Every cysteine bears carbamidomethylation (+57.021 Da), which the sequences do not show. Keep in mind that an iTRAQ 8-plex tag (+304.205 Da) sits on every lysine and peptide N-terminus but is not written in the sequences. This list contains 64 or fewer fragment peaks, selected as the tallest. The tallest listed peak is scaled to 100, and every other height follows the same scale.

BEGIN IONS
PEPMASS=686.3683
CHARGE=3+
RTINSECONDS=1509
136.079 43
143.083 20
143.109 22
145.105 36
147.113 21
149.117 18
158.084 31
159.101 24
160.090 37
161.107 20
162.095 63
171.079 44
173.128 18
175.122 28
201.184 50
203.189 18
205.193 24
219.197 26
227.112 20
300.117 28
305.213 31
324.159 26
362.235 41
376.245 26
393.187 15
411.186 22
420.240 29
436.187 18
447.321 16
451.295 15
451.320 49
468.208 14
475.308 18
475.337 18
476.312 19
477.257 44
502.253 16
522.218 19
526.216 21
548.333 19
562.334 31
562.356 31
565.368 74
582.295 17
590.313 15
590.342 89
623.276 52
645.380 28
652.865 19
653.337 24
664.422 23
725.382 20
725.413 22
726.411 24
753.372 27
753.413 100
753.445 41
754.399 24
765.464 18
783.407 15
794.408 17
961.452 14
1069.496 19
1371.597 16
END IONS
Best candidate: DGLYPPESETVNK
Estimated confidence: secure, 99%
Modifications: only the fixed ones; Formula: C77[13C]14H145N21[15N]2O30; Calculated mass: 2056.0938 Da; Explained intensity: 35%; Backbone bonds with an ion: 8 of 12; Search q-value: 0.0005; Protein: LEM domain-containing protein (ANKLE2, A0ABI8A236); Organism: Felis catus; Neutral mass: 2056.083 Da; Residues whose order the peaks leave open: P5-E9
Explained peaks: 136.08: Imm-Y, 305.21: cleaved tag, 411.19: int(PPES), 420.24: b1, 451.32: y1, 477.26: b2, 548.33: y2-NH3, 562.36: a3, 565.37: y2, 590.34: b3, 652.87: y9++, 664.42: y3, 725.38: y10-H2O++, 725.41: a4, 753.41: b4, 765.46: y4

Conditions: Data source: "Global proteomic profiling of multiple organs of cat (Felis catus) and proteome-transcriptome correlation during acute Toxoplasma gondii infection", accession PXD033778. Species sampled: Felis catus. Proteolysis: trypsin. Recorded on TripleTOF 5600.